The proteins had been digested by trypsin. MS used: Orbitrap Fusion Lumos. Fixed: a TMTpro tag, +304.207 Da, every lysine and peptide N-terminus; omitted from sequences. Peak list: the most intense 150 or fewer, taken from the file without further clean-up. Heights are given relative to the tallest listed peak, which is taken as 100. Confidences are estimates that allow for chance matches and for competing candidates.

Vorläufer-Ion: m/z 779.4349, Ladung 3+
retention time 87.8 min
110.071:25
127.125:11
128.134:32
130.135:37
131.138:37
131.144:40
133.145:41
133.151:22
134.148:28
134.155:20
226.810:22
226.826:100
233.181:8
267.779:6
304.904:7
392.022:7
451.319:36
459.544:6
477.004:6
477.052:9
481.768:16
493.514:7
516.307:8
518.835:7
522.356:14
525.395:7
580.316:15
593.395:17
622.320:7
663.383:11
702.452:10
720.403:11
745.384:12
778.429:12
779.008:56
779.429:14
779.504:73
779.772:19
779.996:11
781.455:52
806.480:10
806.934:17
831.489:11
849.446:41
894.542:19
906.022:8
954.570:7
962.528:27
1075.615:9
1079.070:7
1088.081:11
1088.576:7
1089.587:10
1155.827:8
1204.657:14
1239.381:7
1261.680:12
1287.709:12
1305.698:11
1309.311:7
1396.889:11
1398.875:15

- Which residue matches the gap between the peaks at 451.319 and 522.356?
  Subtraction gives 71.037, which matches the residue mass of alanine (A) (71.037).

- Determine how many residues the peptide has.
  Residue count: 16.

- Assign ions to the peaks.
  immonium H (110.07) | reporter (127.13) | reporter (128.13) | reporter (130.14) | reporter (131.14) | reporter (131.14) | reporter (133.15) | reporter (133.15) | reporter (134.15) | reporter (134.16) | y(1) (451.32) | y(7)^2 (516.31) | y(2) (522.36) | y(3) (593.40) | b(3) (663.38) | b(4) (720.40) | y(5) (781.46) | b(12)^2 (806.93) | b(5) (849.45) | y(6) (894.54) | b(6) (962.53) | b(7) (1075.62) | b(8) (1204.66) | y(9) (1261.68) | b(9) (1305.70)

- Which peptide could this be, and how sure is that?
  1. MNIGQ(deam)ILETHLGMAAK: secure, 99%

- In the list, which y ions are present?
  y1, y2, y3, y5, y6, y7 and y9.